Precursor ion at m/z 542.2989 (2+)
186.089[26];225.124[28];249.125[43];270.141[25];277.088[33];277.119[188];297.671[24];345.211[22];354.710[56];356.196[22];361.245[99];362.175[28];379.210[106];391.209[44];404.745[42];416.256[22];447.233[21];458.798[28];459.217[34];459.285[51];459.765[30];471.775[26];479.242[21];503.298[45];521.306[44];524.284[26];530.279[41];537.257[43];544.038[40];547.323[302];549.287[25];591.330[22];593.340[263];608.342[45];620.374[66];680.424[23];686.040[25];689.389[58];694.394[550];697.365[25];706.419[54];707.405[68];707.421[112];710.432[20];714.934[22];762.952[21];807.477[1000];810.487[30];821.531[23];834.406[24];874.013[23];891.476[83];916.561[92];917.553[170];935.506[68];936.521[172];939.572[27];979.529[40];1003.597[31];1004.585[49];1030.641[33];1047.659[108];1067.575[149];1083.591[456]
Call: FELFWK(hib)K
Match confidence: 0.70
Other contenders: FELFWKK(hib), 0.20
The site of the modification is ambiguous.
Protein's organism: Mus musculus
Measured neutral mass: 1082.583 Da
Labelled peaks (first sequence):
249.125  a2
277.119  b2
361.245  y2
547.323  y3
694.394  y4
807.477  y5
936.521  y6
1083.591  p

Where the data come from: Taxonomy: Mus musculus. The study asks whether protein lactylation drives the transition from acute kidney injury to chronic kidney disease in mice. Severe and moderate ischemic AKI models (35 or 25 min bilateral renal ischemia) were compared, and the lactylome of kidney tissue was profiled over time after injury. Recorded for this sample: material: kidney. Peptides were produced with trypsin as the protease. The mass spectrometer was timsTOF Pro. The peak lists were processed by MaxQuant, which moves fragments of known charge to their 1+ m/z.